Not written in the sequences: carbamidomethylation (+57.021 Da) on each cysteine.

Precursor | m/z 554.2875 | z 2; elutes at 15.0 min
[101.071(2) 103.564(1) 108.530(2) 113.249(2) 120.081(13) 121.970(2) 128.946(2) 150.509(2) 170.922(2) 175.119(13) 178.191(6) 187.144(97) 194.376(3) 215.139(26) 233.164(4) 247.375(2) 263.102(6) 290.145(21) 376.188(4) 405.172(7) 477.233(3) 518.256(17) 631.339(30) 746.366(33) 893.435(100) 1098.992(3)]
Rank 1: TLFDILDDR
Match probability: 99%
Also possible: none
Share of listed intensity explained: 92%
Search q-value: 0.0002
Measured neutral mass: 1106.560 Da
Assignments:
893.44: y7
187.14: a2
746.37: y6
631.34: y5
215.14: b2
290.15: y2
518.26: y4
120.08: imm F
175.12: y1
405.17: y3
263.10: internal-FD
376.19: internal-LFD
477.23: b4

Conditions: Cleaved with trypsin. The experiment used Orbitrap Fusion Lumos as its mass spectrometer.